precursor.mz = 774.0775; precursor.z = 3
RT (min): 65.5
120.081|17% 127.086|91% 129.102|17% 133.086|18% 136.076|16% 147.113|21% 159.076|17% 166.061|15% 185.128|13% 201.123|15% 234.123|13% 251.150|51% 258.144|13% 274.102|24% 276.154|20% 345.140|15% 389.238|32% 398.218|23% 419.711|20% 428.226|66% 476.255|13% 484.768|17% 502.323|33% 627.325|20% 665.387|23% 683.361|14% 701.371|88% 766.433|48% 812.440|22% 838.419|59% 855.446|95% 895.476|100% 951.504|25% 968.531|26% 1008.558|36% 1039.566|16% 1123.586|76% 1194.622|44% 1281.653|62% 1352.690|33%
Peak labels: y1 +K 147.113 | y2 +E 276.154 | y3 +L 389.238 | y4 +L 502.323 | y5 +Y 665.387 | y6 +T 766.433 | y7 +E 895.476 | y8 +I 1008.558 | y9 +D 1123.586 | y10 +A 1194.622 | y11 +S 1281.653 | y12 +A 1352.690 | b2 +IH 251.150 | b3 +F 398.218 | b6 +GAT 627.325 | b8 +GK[+43.0058] 855.446 | b8++ 428.226 | b9 +L 968.531 | b9++ 484.768 | b10 +A 1039.566 | y1-H2O 129.102 | y2-H2O 258.144 | b8-NH3 838.419 | b8-NH3++ 419.711 | b9-NH3 951.504 | b9-NH3++ 476.255 | int(TG) 159.076 | int(LA) 185.128 | int(SAD) 274.102 | int(ASAD) 345.140 | imm. F 120.081 | imm. Y 136.076
Likeliest peptide: IHFGATGK[+43.0058]LASADIETYLLEK - 0.99
Modified residues: carbamylation on K8; Formula: C105H166N26O33; Residues the ladder does not order: I1-H2, G4-T6, G7-K8

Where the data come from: Sample from Homo sapiens. Recorded for this sample: clinical group: histologically normal; time: adult; material: esophagus; extract: SDS-PAGE gel protein fractionation; method: gel fractionation, LTQ Orbitrap Velos; fraction: 20. The proteins were cleaved with trypsin. Precursor fragmentation: HCD.